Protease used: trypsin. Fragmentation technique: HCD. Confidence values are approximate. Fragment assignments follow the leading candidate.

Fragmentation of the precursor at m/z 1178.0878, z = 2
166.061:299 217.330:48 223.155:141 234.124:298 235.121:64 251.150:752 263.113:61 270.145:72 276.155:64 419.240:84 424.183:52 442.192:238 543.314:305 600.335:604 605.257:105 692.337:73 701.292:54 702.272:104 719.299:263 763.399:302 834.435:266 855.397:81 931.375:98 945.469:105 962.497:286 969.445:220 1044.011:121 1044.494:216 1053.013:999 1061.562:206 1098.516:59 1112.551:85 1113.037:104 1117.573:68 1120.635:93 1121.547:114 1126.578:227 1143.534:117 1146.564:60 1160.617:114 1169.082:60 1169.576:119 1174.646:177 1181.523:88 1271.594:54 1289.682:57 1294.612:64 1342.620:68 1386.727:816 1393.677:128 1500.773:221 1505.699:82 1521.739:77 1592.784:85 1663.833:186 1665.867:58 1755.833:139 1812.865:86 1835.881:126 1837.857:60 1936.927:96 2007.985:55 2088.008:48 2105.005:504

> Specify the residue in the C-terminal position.
Lysine, written K.

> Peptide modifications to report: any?
No.

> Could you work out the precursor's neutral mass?
From (m/z − 1.00728) × 2 we get 2354.161 Da.

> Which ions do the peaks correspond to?
223.155 -> a2, 235.121 -> HP internal, 251.150 -> b2, 270.145 -> PAT internal, 276.155 -> y2, 419.240 -> b4, 442.192 -> PATGD internal, 543.314 -> y5, 600.335 -> y6, 605.257 -> PATGDY internal, 692.337 -> b7, 763.399 -> y7, 834.435 -> y8, 855.397 -> b8, 945.469 -> y9-NH3, 962.497 -> y9, 969.445 -> b9, 1044.011 -> y20-H2O^2, 1044.494 -> y20-NH3^2, 1053.013 -> y20^2, 1061.562 -> y10, 1113.037 -> y21-NH3^2, 1121.547 -> y21^2, 1169.082 -> prec-H2O^2, 1169.576 -> prec-NH3^2, 1174.646 -> y11, 1181.523 -> b11, 1289.682 -> y12, 1294.612 -> b12, 1386.727 -> y13, 1393.677 -> b13, 1500.773 -> y14, 1521.739 -> b14, 1592.784 -> b15, 1663.833 -> y15, 1755.833 -> b16, 1812.865 -> b17, 1835.881 -> y17, 1936.927 -> y18, 2088.008 -> y20-NH3, 2105.005 -> y20

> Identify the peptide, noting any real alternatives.
  IHPATGDYNPDLVQAYGPGLEK | 0.99

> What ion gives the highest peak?
Peak m/z 1053.013 -> y20^2: the last 20 residues (PATGDYNPDLVQAYGPGLEK), charge 2+.